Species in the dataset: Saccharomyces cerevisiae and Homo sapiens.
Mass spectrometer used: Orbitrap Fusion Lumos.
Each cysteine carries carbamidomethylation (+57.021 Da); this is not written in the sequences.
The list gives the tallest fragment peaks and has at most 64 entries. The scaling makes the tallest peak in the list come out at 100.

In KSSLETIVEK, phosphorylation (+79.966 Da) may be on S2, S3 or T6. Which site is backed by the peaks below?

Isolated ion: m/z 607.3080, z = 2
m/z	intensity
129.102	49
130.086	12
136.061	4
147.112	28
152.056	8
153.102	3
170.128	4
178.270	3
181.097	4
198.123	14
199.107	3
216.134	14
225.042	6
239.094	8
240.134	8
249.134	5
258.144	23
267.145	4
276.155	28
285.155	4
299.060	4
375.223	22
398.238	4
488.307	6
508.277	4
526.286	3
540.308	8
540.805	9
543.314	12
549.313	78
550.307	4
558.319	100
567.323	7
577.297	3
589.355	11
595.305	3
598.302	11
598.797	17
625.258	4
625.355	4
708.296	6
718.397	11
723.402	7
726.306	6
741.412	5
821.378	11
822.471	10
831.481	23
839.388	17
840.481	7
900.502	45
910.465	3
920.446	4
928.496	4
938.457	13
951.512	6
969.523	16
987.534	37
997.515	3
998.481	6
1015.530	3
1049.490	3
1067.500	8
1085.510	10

Localization to S3 is in line with b2 at 216.134 and y8 at 998.481; localization to S2 is not. Modification at S3 explains y5 at 589.355, y6 at 718.397 and y7 at 831.481; modification at T6 does not. Site: S3. Peptide: KSS(+79.97)LETIVEK.

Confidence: 99%
Fragment matches: 129.10 = y1-H2O, 130.09 = y1-NH3, 147.11 = y1, 198.12 = b2-H2O, 199.11 = b2-NH3, 216.13 = b2, 258.14 = y2-H2O, 276.16 = y2, 285.16 = b3-H3PO4, 375.22 = y3, 398.24 = b4-H3PO4, 488.31 = y4, 558.32 = precursor-H3PO4++, 589.36 = y5, 598.30 = precursor-H2O++, 598.80 = precursor-NH3++, 625.26 = b5, 708.30 = b6-H2O, 718.40 = y6, 726.31 = b6, 741.41 = b7-H3PO4, 821.38 = b7-H2O, 831.48 = y7, 839.39 = b7, 840.48 = b8-H3PO4, 900.50 = y8-H3PO4, 910.47 = a8, 920.45 = b8-H2O, 938.46 = b8, 969.52 = b9-H3PO4, 987.53 = y9-H3PO4, 998.48 = y8, 1049.49 = b9-H2O, 1067.50 = b9, 1085.51 = y9